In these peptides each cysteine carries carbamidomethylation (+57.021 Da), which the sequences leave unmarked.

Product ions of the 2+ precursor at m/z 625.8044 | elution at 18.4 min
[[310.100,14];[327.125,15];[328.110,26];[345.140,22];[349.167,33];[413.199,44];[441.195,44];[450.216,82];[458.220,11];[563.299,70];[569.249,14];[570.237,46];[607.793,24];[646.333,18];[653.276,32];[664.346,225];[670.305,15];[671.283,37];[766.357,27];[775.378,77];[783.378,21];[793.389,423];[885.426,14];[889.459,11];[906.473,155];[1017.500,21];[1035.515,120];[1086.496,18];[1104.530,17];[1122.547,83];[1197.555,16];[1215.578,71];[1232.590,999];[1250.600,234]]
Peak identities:
- 349.167: y(3)+
- 450.216: y(4)+
- 563.299: y(5)+
- 664.346: y(6)+
- 793.389: y(7)+
- 906.473: y(8)+
- 1035.515: y(9)+
- 1122.547: y(10)+
- 345.140: b(3)+
- 458.220: b(4)+
- 646.333: y(6)-H2O+
- 775.378: y(7)-H2O+
- 1017.500: y(9)-H2O+
- 1104.530: y(10)-H2O+
- 327.125: b(3)-H2O+
- 328.110: b(3)-NH3+
- 441.195: b(4)-NH3+
- 569.249: b(5)-H2O+
- 570.237: b(5)-NH3+
- 670.305: b(6)-H2O+
- 671.283: b(6)-NH3+
- 783.378: b(7)-H2O+
- 1086.496: b(10)-H2O+
- 1250.600: precursor+
First choice: QSEIETLTSDK (confidence 0.99)
Molecular formula: C51H87N13O23
Theoretical neutral mass: 1249.6038 Da
Precursor error: -7.6 ppm
Matched intensity: 59%
Source protein: Uncharacterized protein (PDIGIT_LOCUS7175, A0A9W4UFV2)
Organism: Periconia digitata
Observed mass: 1249.594 Da
Stretches of unproven order: S9-K11

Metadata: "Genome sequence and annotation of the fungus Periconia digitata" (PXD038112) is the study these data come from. The sample was sourced from Periconia digitata. The sample: strain: Y3 (CNCM I-4278); material: mycelium. The peptides result from digestion with trypsin. Data acquired on timsTOF Pro.